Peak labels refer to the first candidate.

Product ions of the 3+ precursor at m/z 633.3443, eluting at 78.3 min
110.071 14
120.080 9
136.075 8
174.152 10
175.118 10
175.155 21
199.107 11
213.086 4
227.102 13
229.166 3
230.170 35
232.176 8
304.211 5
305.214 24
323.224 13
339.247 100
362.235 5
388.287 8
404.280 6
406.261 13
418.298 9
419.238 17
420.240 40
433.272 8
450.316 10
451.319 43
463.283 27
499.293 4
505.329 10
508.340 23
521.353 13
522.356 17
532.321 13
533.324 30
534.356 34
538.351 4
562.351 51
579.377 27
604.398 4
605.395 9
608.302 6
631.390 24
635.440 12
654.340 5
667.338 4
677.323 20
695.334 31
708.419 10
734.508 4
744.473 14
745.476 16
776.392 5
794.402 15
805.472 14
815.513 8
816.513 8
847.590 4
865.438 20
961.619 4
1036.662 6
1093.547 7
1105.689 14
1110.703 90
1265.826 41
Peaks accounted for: 305.214 is tag ion, 420.240 is b1, 451.319 is y1, 508.340 is y2, 562.351 is y3-17, 579.377 is y3, 608.302 is b3, 667.338 is a4, 677.323 is b4-18, 695.334 is b4, 708.419 is y4, 776.392 is b5-18, 794.402 is b5, 805.472 is y5, 865.438 is b6, 1093.547 is b8
Best candidate: (tmtpro)-DMGSVALDPEAGK(tmtpro)
Est. probability: 0.99
Formula: C69[13C]14H138N16[15N]4O27S | Calculated monoisotopic mass: 1897.0112 Da | Error: -0.1 ppm | Matched intensity: 31% | Protein match: GPN-loop GTPase 1 (Gpn1, Q8VCE2) | Species: Mus musculus | Measured neutral mass: 1897.011 Da

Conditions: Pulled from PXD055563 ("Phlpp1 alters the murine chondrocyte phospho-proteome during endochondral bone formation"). This one is from Mus musculus. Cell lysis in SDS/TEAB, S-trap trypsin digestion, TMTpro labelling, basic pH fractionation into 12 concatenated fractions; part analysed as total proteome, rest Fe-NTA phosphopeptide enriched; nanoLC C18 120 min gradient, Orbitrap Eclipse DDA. Experimental condition: material: chondrocytes; extract: total protein (unenriched); fraction: 10. The proteins were cleaved with trypsin.